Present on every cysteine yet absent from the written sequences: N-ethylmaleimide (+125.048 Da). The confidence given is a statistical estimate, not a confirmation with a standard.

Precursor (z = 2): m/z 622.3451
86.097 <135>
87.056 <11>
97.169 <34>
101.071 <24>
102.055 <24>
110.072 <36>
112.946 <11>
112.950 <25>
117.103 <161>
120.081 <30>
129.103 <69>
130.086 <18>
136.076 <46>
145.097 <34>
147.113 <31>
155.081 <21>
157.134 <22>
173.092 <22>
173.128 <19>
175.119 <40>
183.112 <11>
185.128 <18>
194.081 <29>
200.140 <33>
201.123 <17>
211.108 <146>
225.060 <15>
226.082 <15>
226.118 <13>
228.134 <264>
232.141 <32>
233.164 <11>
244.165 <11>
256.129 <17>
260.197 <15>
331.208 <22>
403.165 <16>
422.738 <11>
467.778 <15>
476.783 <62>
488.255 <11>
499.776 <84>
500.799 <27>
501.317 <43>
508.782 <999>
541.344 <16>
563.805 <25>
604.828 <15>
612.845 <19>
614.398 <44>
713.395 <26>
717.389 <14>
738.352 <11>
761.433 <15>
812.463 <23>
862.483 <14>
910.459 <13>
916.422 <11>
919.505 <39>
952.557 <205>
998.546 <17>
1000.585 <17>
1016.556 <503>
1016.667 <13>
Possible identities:
  VQPGTM(ox)LGIVGR (confidence 99%)
Mods: oxidation on M6
Chemical formula: C53H94N16O16S
Monoisotopic mass: 1242.6754 Da
Precursor mass error: +0.2 ppm
Intensity explained: 75%
Backbone bonds with an ion: 9 of 11
Residues the ladder does not order: V1-Q2, G8-I9
Marked peaks:
86.097 <135> (imm(L/I))
87.056 <11> (unknown)
97.169 <34> (unknown)
101.071 <24> (imm(Q))
102.055 <24> (unknown)
110.072 <36> (unknown)
112.946 <11> (unknown)
112.950 <25> (unknown)
117.103 <161> (unknown)
120.081 <30> (unknown)
129.103 <69> (unknown)
130.086 <18> (unknown)
136.076 <46> (unknown)
145.097 <34> (unknown)
147.113 <31> (unknown)
155.081 <21> (PG internal)
157.134 <22> (unknown)
173.092 <22> (unknown)
173.128 <19> (unknown)
175.119 <40> (y1)
183.112 <11> (unknown)
185.128 <18> (unknown)
194.081 <29> (unknown)
200.140 <33> (a2)
201.123 <17> (unknown)
211.108 <146> (b2-NH3)
225.060 <15> (unknown)
226.082 <15> (unknown)
226.118 <13> (QP internal)
228.134 <264> (b2)
232.141 <32> (y2)
233.164 <11> (unknown)
244.165 <11> (unknown)
256.129 <17> (PGT internal)
260.197 <15> (unknown)
331.208 <22> (y3)
403.165 <16> (PGTM(ox) internal)
422.738 <11> (y8-H2O^2)
467.778 <15> (unknown)
476.783 <62> (y10-CH4SO^2)
488.255 <11> (unknown)
499.776 <84> (y10-H2O^2)
500.799 <27> (unknown)
501.317 <43> (y5)
508.782 <999> (y10^2)
541.344 <16> (unknown)
563.805 <25> (y11-H2O^2)
604.828 <15> (unknown)
612.845 <19> (unknown)
614.398 <44> (y6)
713.395 <26> (unknown)
717.389 <14> (unknown)
738.352 <11> (unknown)
761.433 <15> (y7)
812.463 <23> (unknown)
862.483 <14> (y8)
910.459 <13> (unknown)
916.422 <11> (unknown)
919.505 <39> (y9)
952.557 <205> (y10-CH4SO)
998.546 <17> (y10-H2O)
1000.585 <17> (unknown)
1016.556 <503> (y10)
1016.667 <13> (unknown)

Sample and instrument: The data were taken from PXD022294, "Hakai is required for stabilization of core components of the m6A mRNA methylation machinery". Source species: Drosophila melanogaster. Recorded for this sample: strain: S2R+; material: cells; genotype: control knockdown (lacZ dsRNA). The digestion used trypsin. Setup: Q Exactive Plus, HCD.